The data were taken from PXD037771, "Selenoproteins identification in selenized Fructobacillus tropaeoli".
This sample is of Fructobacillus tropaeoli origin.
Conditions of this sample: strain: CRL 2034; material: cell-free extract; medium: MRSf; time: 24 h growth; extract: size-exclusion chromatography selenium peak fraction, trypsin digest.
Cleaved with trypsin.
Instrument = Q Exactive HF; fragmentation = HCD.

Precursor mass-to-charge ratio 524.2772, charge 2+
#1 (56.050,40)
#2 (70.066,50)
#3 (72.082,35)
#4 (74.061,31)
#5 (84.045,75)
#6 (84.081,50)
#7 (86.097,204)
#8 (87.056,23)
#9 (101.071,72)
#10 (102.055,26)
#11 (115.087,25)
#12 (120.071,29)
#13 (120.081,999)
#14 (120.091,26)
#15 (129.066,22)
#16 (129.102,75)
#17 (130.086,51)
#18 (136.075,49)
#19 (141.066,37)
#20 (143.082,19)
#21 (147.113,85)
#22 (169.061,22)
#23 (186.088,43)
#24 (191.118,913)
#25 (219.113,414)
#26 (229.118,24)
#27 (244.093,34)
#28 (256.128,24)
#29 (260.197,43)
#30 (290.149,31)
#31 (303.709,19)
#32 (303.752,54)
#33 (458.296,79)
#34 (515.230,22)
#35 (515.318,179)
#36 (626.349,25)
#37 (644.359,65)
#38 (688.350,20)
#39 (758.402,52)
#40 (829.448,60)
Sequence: AFANEGPTLK
ID confidence: very high
Chemical formula: C47H74N12O15
Monoisotopic mass: 1046.5397 Da
Backbone bonds with an ion: 7 of 9
Protein match: Large ribosomal subunit protein uL22 (rplV, A0A3F3H3R2)
Residues: 79-88
Specificity: one end was not made by the enzyme
Annotated peaks: {"147.113": "y_1", "260.197": "y_2", "458.296": "y_4", "515.318": "y_5", "644.359": "y_6", "758.402": "y_7", "219.113": "b_2", "290.149": "b_3", "129.102": "y_1-18", "130.086": "y_1-17", "626.349": "y_6-18", "191.118": "a_2", "186.088": "int(AN)", "244.093": "int(NE)", "256.128": "int(GPT)", "70.066": "P immonium", "74.061": "T immonium", "84.045": "E-18 immonium", "84.081": "K-17 immonium", "86.097": "L/I immonium", "87.056": "N immonium", "102.055": "E immonium", "120.081": "F immonium"}